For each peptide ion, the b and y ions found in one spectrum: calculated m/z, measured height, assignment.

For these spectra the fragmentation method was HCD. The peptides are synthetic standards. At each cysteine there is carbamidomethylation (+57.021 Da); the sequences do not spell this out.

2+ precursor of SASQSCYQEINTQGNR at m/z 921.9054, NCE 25
159.076 13 b2
175.119 7 y1
246.108 5 b3
289.162 6 y2
346.183 45 y3
374.167 11 b4
461.199 13 b5
474.242 24 y4
575.290 33 y5
621.230 9 b6
689.333 100 y6
691.810 4 y11 2+
735.326 6 y12 2+
784.293 9 b7
799.355 14 y13 2+
802.417 50 y7
842.871 31 y14 2+
878.389 2 y15 2+
912.352 13 b8
931.459 56 y8
1041.394 17 b9
1059.518 54 y9
1154.478 19 b10
1222.581 49 y10
1268.521 6 b11
1369.569 5 b12
1382.612 37 y11
1469.644 53 y12
1497.627 5 b13
1668.692 2 b15
1684.734 1 y14

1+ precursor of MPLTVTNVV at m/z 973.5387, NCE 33
217.155 7 y2
229.101 21 b2
331.198 3 y3
342.185 100 b3
432.245 4 y4
443.232 90 b4
542.301 30 b5
643.348 17 b6
757.391 23 b7
856.460 17 b8

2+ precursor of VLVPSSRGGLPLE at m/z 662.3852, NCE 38
148.060 9 y1
213.160 81 b2
261.145 5 y2
312.228 2 b3
358.197 15 y3
506.775 5 y10 2+
741.425 1 y7
828.457 3 y8
853.489 1 b9
915.489 8 y9
966.573 6 b10
1012.542 100 y10
1111.611 12 y11
1224.695 1 y12

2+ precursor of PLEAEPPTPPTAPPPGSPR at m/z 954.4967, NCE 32
211.144 11 b2
272.172 3 y2
340.187 13 b3
359.204 3 y3
411.224 16 b4
537.291 27 y11 2+
540.266 15 b5
637.319 4 b6
684.867 100 y14 2+
707.383 25 y7
778.421 4 y8
835.420 5 b8
976.521 4 y10
1073.574 35 y11
1174.621 4 y12
1271.674 18 y13
1368.727 67 y14
1497.770 5 y15

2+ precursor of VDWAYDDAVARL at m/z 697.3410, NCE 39
215.103 25 b2
288.203 13 y2
359.240 22 y3
401.182 32 b3
458.309 16 y4
472.219 16 b4
529.346 100 y5
644.373 69 y6
759.400 56 y7
922.463 98 y8
993.500 68 y9
1179.579 15 y10
1294.606 9 y11

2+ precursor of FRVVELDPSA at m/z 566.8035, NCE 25
177.087 3 y2
274.140 51 y3
389.167 9 y4
430.237 5 b7 2+
478.764 9 b8 2+
502.314 4 b4
522.280 6 b9 2+
631.356 6 b5
744.440 15 b6
859.467 100 b7
956.520 1 b8
1043.552 2 b9

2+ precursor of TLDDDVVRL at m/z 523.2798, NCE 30
132.102 3 y1
215.139 23 b2
288.203 4 y2
330.166 5 b3
387.271 6 y3
472.756 2 y8 2+
486.340 7 y4
601.367 10 y5
716.394 17 y6
758.357 4 b7
831.421 100 y7
944.505 4 y8

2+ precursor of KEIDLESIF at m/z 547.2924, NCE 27
166.086 100 y1
279.170 9 y2
364.695 3 b6 2+
371.229 5 b3
408.211 5 b7 2+
486.256 6 b4
495.245 1 y4
599.340 10 b5
728.383 21 b6
815.415 76 b7
928.499 71 b8

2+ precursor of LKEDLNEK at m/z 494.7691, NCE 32
147.113 51 y1
242.186 16 b2
276.155 11 y2
371.229 8 b3
390.198 13 y3
438.227 64 y7 2+
486.256 33 b4
503.282 23 y4
618.309 22 y5
747.352 100 y6
842.425 4 b7
875.447 16 y7

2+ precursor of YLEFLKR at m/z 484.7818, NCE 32
175.119 17 y1
277.155 24 b2
282.187 3 y4 2+
303.214 7 y2
346.708 7 y5 2+
403.250 19 y6 2+
406.197 5 b3
416.298 11 y3
563.366 39 y4
692.409 100 y5
805.493 22 y6